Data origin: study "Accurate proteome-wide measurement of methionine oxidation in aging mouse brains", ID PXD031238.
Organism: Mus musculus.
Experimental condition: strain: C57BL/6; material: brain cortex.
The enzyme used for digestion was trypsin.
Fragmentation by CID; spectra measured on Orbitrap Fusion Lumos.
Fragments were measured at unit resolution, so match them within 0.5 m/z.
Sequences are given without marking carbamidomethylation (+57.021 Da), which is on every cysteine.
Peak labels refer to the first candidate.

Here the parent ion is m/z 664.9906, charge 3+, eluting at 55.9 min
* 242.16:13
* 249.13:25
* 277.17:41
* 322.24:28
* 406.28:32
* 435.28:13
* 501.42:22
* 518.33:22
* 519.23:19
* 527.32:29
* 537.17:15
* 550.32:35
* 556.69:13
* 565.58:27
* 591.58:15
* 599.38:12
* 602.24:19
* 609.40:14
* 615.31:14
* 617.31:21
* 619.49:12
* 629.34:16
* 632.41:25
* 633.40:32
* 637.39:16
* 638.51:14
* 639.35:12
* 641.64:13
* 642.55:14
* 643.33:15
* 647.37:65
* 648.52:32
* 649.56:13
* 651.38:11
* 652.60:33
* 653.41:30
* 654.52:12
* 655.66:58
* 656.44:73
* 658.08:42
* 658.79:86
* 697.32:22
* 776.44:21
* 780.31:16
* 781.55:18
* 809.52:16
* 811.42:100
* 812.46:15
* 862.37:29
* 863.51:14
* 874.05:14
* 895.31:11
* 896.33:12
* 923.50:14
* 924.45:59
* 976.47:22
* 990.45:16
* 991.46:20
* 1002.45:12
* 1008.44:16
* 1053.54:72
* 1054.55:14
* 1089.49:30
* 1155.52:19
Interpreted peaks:
- y5, 537.17
- y6 +D, 652.60
- y7 +Q, 780.31
- y9 +CI, 1053.54
- y9^2, 527.32
- y11^2 +EE, 656.44
- b7, 811.42
- b7^2, 406.28
- b7 isotope, 812.46
- y9 isotope, 1054.55
Candidate: ETIPKLEECIQDEFGGK
How sure: 0.99
Other possibilities: none
Mods: only the fixed ones | Formula: C86H137N21O31S | Explained intensity: 24% | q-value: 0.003 | Precursor neutral mass: 1991.950 Da | Order taken from the database: E1-L6, C9-I10, E13-K17